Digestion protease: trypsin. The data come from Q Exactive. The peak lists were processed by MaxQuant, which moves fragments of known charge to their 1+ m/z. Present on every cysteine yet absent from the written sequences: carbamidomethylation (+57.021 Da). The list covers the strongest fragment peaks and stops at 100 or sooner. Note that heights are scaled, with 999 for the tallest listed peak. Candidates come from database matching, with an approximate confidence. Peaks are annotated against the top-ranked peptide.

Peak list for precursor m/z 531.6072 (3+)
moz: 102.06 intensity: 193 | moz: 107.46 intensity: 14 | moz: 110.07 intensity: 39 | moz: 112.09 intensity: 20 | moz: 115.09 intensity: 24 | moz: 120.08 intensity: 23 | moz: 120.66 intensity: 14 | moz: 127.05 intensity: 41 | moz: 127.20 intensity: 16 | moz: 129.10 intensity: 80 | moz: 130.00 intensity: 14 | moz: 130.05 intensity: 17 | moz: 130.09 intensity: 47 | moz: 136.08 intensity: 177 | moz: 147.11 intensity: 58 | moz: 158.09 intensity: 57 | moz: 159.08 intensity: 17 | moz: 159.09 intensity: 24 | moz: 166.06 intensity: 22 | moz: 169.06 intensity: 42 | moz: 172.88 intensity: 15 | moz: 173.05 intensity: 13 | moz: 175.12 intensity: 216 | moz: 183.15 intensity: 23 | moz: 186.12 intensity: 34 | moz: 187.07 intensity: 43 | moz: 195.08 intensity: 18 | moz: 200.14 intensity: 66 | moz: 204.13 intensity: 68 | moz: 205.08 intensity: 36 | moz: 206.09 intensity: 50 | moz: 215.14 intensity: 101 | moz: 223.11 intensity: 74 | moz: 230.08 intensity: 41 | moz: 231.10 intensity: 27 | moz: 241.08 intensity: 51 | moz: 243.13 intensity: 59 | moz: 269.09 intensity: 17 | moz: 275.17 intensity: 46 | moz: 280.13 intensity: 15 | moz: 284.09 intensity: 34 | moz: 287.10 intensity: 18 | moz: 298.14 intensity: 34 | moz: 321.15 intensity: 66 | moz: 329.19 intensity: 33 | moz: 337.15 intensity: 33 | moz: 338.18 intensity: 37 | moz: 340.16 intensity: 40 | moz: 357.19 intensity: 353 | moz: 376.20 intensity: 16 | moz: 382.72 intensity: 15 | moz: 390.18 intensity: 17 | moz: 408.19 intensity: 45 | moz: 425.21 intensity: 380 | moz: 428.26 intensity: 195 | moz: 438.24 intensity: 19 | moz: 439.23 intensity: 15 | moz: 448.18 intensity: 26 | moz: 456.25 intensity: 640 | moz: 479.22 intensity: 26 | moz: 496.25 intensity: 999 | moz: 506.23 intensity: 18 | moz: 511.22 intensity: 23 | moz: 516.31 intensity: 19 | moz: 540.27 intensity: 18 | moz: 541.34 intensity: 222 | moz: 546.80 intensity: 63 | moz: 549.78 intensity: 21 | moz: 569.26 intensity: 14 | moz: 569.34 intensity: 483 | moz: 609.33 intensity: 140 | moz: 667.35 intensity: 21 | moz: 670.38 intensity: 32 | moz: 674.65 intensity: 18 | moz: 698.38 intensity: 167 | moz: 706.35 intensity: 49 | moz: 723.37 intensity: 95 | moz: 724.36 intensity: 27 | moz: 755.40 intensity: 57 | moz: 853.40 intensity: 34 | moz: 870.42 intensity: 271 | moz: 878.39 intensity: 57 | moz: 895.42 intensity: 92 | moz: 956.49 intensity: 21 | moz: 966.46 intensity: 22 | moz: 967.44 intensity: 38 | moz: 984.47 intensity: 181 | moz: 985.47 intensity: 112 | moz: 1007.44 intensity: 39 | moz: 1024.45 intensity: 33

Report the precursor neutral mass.
M = (m/z − 1.00728) × 3 = 1591.800 Da.

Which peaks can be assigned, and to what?
  102.06 immonium E
  112.09 immonium R-NH3
  136.08 immonium Y
  158.09 y1-NH3
  159.08 int(AS)
  169.06 int(EG-H2O)
  173.05 int(GD)
  175.12 y1
  187.07 int(EG)
  215.14 int(IE-CO)
  230.08 int(DN)
  243.13 int(IE)
  287.10 int(GDN)
  321.15 y2-NH3
  329.19 a3
  338.18 y2
  340.16 b3-NH3
  357.19 b3
  408.19 y3-NH3
  425.21 y3
  428.26 a4
  439.23 b4-NH3
  456.25 b4
  479.22 y4-NH3
  496.25 y4
  540.27 b10-H2O(2+)
  541.34 a5
  569.34 b5
  609.33 y5
  670.38 a6
  698.38 b6
  706.35 y6-NH3
  723.37 y6
  755.40 b7
  853.40 b8-NH3
  870.42 b8
  878.39 y8-NH3
  895.42 y8
  966.46 b9-H2O
  967.44 b9-NH3
  984.47 b9
  1007.44 y9-NH3
  1024.45 y9

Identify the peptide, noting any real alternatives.
RAEVIEGDNLASYR
Confidence: near certain

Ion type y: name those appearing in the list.
y1, y2, y3, y4, y5, y6, y8 and y9.

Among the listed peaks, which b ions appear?
b3, b4, b5, b6, b7, b8 and b9.

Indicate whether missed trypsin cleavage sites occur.
1 in total, after R1.